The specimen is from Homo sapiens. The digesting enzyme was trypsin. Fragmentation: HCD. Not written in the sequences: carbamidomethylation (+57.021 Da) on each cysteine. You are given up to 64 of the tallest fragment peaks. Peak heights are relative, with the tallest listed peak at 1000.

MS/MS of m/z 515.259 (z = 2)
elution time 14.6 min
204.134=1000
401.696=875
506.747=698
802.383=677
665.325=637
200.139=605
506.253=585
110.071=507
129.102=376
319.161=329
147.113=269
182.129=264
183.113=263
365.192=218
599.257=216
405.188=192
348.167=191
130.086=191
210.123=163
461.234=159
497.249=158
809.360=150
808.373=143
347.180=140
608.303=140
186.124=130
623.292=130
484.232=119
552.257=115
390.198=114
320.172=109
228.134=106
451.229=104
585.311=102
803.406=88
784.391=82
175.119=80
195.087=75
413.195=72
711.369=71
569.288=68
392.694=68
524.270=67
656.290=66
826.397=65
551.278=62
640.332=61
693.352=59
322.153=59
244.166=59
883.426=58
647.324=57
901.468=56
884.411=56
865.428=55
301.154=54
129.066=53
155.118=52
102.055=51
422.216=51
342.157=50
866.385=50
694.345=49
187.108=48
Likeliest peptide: QVHGFAAN[Deamidated]GK, 99%
Calculated mass: 1028.5039 Da; Intensity explained: 79%; From protein: Iodotyrosine deiodinase 1 (IYD, Q6PHW0); Location: 197-206; Measured neutral mass: 1028.503 Da
Fragment ions: 110.071 H immonium | 129.102 y1-18 | 130.086 y1-17 | 147.113 y1 | 186.124 y2-18 | 187.108 y2-17 | 195.087 int. HG | 200.139 a2 | 204.134 y2 | 210.123 b2-18 | 228.134 b2 | 319.161 y3 | 342.157 int. HGF | 347.180 b3-18 | 348.167 b3-17 | 365.192 b3 | 390.198 y4 | 401.696 y8^2 | 405.188 b4-17 | 413.195 int. HGFA | 422.216 b4 | 451.229 y9^2 | 461.234 y5 | 506.253 parent-18^2 | 506.747 parent-17^2 | 551.278 b5-18 | 552.257 b5-17 | 569.288 b5 | 608.303 y6 | 623.292 b6-17 | 665.325 y7 | 693.352 b7-18 | 802.383 y8 | 808.373 b8-18 | 809.360 b8-17 | 866.385 b9-17